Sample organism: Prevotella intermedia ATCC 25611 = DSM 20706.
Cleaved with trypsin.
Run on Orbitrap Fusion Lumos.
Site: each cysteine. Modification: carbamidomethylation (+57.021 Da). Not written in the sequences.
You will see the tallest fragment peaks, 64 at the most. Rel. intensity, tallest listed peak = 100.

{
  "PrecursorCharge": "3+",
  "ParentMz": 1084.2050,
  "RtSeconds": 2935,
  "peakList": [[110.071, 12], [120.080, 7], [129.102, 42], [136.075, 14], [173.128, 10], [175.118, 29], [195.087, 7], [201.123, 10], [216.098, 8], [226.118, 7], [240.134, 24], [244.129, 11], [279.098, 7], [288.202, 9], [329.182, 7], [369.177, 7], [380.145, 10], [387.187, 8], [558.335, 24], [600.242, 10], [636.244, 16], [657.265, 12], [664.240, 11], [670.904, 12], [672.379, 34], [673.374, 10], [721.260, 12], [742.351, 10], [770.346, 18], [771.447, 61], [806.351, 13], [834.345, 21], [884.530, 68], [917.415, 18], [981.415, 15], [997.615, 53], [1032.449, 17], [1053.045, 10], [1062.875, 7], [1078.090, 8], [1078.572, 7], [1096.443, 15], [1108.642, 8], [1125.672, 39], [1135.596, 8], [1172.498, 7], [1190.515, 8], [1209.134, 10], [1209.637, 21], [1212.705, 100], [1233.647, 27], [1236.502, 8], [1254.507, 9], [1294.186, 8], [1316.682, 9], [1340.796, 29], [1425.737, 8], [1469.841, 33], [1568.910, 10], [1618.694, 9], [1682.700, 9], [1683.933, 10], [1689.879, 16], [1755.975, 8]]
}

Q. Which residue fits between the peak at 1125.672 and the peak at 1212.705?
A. A residue mass of 87.032, that of serine (S), matches the observed gap of 87.033.

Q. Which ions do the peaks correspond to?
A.
| m/z | ion |
|---|---|
| 175.118 | y(1) |
| 288.202 | y(2) |
| 558.335 | y(5) |
| 672.379 | y(6) |
| 771.447 | y(7) |
| 884.530 | y(8) |
| 997.615 | y(9) |
| 1125.672 | y(10) |
| 1212.705 | y(11) |
| 1340.796 | y(12) |
| 670.904 | y(12)^2 |
| 1469.841 | y(13) |
| 1568.910 | y(14) |
| 1683.933 | y(15) |
| 1078.090 | y(20)^2 |
| 1135.596 | y(21)^2 |
| 1209.134 | y(22)^2 |
| 1294.186 | y(24)^2 |
| 279.098 | b(2) |
| 380.145 | b(3) |
| 664.240 | b(5) |
| 721.260 | b(6) |
| 834.345 | b(7) |
| 981.415 | b(8) |
| 1096.443 | b(9) |
| 1254.507 | b(11) |
| 1682.700 | b(15) |
| 1108.642 | y(10)-NH3 |
| 600.242 | b(5)-CH4SO |
| 657.265 | b(6)-CH4SO |
| 770.346 | b(7)-CH4SO |
| 917.415 | b(8)-CH4SO |
| 1190.515 | b(11)-CH4SO |
| 1236.502 | b(11)-H2O |
| 1618.694 | b(15)-CH4SO |
| 636.244 | a(5) |
| 806.351 | a(7) |
| 1062.875 | precursor-CH4SO^3 |
| 195.087 | internal HG |
| 216.098 | internal SQ |
| 329.182 | internal SQL |
| 387.187 | internal N(+0.98)GTI |
| 110.071 | imm H |
| 120.080 | imm F |
| 136.075 | imm Y |
| 1209.637 | y(22)^2 isotope |

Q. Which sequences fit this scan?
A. YDTM(+15.99)HGIFN(+0.98)GTIEADVEKSQLIVNGNVIR
Certainty: good
Other candidates: YDTMH(+15.99)GIFN(+0.98)GTIEADVEKSQLIVNGNVIR - speculative
The fragments leave the site open.

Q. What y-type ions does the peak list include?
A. y1, y2, y5, y6, y7, y8, y9, y10, y11, y12, y13, y14, y15, y20, y21, y22 and y24.

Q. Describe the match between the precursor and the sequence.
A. Theoretical m/z = 1084.2065, thus error = -1.4 ppm.

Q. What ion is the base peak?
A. Assignment for m/z 1212.705: y(11), i.e. the last 11 residues (SQLIVNGNVIR), charge 1+.